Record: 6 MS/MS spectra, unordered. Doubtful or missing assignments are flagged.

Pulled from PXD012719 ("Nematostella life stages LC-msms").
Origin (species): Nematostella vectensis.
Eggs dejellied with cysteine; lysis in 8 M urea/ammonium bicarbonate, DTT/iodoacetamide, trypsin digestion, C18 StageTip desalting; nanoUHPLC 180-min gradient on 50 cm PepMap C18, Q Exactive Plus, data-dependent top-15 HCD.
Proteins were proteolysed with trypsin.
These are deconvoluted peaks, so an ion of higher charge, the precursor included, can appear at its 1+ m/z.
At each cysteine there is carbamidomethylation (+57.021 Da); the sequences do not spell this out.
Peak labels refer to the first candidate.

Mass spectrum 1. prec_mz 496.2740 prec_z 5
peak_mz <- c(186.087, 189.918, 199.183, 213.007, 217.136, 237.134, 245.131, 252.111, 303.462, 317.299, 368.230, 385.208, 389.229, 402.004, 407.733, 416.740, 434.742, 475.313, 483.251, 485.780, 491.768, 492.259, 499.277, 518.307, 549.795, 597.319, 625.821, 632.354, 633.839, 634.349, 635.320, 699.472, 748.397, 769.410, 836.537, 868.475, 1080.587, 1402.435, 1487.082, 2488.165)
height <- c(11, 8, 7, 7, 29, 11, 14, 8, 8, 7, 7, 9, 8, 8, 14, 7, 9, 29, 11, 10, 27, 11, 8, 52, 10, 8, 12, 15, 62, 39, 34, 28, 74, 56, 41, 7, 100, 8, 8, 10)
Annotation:
186.087 → GQ internal
237.134 → b2
252.111 → HN internal
385.208 → y6²⁺
416.740 → b8-H2O²⁺
434.742 → y7²⁺
483.251 → y8-NH3²⁺
491.768 → y8²⁺
499.277 → b9²⁺
518.307 → y4
549.795 → b10²⁺
632.354 → y5
633.839 → y11²⁺
769.410 → y6
868.475 → y7
1080.587 → b10-H2O
Candidate peptides:
1) HVKPSISTFTLGQVNVHNPFVR (90%)

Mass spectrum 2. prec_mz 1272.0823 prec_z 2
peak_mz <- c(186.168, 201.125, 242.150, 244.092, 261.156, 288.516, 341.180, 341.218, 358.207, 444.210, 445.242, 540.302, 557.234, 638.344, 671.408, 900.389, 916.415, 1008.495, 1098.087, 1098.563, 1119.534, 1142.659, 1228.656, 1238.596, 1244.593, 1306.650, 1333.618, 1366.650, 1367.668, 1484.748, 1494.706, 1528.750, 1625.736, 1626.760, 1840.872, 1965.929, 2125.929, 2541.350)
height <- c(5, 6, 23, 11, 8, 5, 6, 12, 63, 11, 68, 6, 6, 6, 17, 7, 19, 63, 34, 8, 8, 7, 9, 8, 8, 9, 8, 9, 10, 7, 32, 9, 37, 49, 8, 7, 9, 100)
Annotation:
201.125 → b2
261.156 → y2
341.180 → y3-NH3
358.207 → y3
444.210 → b4
445.242 → y4
557.234 → b5-H2O
671.408 → y6
916.415 → b8
1366.650 → y11
1494.706 → y12
1625.736 → y13
Candidate peptides:
1) SLQDMQNVMQECMQFLLSPNK isolated at M+2 (90%)

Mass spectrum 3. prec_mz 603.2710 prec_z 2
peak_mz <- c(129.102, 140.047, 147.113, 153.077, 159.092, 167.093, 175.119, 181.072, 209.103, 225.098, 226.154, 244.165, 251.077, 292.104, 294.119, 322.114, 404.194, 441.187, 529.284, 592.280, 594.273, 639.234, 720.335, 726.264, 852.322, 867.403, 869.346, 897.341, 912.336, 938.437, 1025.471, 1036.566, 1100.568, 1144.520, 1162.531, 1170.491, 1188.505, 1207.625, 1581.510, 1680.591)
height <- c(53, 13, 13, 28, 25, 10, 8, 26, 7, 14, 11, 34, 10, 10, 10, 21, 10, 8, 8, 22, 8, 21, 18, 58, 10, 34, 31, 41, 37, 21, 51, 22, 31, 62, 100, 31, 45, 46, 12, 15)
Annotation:
129.102 → y1-H2O
147.113 → y1
153.077 → a1
181.072 → b1
226.154 → y2-H2O
244.165 → y2
404.194 → y3
592.280 → y5
594.273 → prec-H2O²⁺
720.335 → y6
867.403 → y7
938.437 → y8
1025.471 → y9
Candidate peptides:
1) [Carbamyl]-HSAFQSTCPK (90%)

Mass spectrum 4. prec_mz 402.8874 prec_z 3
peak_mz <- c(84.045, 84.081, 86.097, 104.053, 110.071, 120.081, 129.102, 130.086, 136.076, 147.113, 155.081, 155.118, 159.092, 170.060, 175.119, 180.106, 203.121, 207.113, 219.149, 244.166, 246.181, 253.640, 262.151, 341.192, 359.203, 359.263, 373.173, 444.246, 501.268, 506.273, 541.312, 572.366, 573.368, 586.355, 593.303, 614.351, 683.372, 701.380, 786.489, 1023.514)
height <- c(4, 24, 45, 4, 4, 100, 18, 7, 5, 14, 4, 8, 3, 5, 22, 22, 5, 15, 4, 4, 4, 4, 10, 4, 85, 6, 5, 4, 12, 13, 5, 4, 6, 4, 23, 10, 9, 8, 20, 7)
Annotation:
84.081 → Imm-K-NH3
86.097 → Imm-L/I
120.081 → Imm-F
175.119 → y1
180.106 → y3²⁺
253.640 → y4²⁺
262.151 → y2
341.192 → y3-H2O
359.203 → y3
373.173 → LSDG internal
444.246 → b4
501.268 → b5
506.273 → y4
586.355 → a6
593.303 → y5
614.351 → b6
683.372 → b7-H2O
701.380 → b7
Candidate peptides:
1) KLSDGLSFPSR (75%)

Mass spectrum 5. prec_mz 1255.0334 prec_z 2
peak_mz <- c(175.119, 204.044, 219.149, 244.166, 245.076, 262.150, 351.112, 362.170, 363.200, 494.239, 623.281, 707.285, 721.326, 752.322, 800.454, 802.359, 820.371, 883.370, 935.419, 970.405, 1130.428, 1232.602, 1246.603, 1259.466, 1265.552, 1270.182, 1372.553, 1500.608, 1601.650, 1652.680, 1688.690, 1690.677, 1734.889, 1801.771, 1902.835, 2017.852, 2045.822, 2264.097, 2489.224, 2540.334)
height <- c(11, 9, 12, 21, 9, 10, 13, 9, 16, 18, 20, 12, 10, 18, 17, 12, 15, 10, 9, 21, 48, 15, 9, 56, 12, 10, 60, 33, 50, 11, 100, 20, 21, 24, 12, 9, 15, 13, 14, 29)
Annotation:
175.119 → y1
219.149 → a2
245.076 → DE internal
262.150 → y2
362.170 → b3
363.200 → y3
494.239 → y4
623.281 → y5
707.285 → b6
752.322 → y6
802.359 → b7-H2O
820.371 → b7
883.370 → y7
970.405 → y8
1130.428 → y9
1259.466 → y10
1372.553 → y11
1500.608 → y12
1601.650 → y13
1688.690 → y14
1801.771 → y15
1902.835 → y16
2017.852 → y17
Candidate peptides:
1) FVDEDTLSTQLECSMEEMTSR isolated at M+1 (99%)

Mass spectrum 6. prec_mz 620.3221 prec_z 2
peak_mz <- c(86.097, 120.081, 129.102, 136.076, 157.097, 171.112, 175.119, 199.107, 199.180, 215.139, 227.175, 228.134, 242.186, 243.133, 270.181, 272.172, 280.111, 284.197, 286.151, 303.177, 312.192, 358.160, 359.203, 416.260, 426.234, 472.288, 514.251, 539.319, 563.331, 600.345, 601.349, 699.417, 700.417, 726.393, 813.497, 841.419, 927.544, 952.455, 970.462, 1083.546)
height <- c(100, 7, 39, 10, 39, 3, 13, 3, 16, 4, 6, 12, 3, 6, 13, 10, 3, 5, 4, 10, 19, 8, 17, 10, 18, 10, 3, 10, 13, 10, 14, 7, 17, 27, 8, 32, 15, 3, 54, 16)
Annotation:
86.097 → Imm-L/I
120.081 → Imm-F
129.102 → a1
136.076 → Imm-Y
157.097 → b1
175.119 → y1
215.139 → IE-CO internal
242.186 → a2
243.133 → IE internal
270.181 → b2
286.151 → y2-NH3
303.177 → y2
358.160 → IED internal
416.260 → y3
514.251 → b4
563.331 → y4
726.393 → y5
841.419 → y6
952.455 → y7-H2O
970.462 → y7
1083.546 → y8
Candidate peptides:
1) [Carbamyl]-LIEDYFIQR (85%)